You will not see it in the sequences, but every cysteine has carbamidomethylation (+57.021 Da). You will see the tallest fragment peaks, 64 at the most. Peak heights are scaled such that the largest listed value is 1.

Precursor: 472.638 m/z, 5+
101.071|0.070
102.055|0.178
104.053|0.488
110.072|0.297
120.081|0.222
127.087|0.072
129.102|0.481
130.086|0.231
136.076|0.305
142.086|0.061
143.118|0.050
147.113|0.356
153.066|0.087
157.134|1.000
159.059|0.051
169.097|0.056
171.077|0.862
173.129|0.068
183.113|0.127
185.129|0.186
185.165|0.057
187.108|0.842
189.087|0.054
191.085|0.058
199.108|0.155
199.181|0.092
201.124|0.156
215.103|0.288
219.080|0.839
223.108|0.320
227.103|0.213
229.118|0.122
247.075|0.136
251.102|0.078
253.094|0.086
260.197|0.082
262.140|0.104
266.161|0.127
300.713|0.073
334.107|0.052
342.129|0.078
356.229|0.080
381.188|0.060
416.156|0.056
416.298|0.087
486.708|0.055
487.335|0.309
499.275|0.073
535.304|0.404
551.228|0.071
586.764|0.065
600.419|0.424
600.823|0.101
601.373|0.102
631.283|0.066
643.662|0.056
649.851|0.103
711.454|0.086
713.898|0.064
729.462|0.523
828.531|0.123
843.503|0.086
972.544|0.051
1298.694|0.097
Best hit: ALDMSYDHKPEDEVELARIK
How sure: 99%
Modified residues: none | Formula: C102H163N27O35S | Share of listed intensity explained: 66% | Cleavages seen: 11 of 19 | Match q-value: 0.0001 | From protein: Protein phosphatase 1G (Ppm1g, Q61074) | Organism: Mus musculus | Precursor neutral mass: 2358.154 Da
Interpreted peaks:
  147.113 y(1)
  260.197 y(2)
  416.298 y(3)
  487.335 y(4)
  600.419 y(5)
  300.713 y(5)++
  729.462 y(6)
  828.531 y(7)
  1298.694 y(11)
  649.851 y(11)++
  713.898 y(12)++
  643.662 y(16)+++
  185.129 b(2)
  129.102 y(1)-H2O
  130.086 y(1)-NH3
  711.454 y(6)-H2O
  356.229 y(6)-H2O++
  157.134 a(2)
  191.085 internal MS-CO
  199.108 internal PE-CO
  201.124 internal LD-CO
  219.080 internal MS
  223.108 internal SY-CO
  227.103 internal PE
  229.118 internal LD
  247.075 internal DM
  251.102 internal SY
  253.094 internal DH
  266.161 internal HK
  334.107 internal DMS
  342.129 internal PED
  381.188 internal DHK
  416.156 internal YDH
  102.055 immonium E
  104.053 immonium M
  110.072 immonium H
  136.076 immonium Y

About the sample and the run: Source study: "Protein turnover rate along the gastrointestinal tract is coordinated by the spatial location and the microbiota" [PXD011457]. Sample from Mus musculus. The sample: fraction: SAX fraction pH 3. Proteins were cut into peptides with trypsin. Acquired with HCD fragmentation.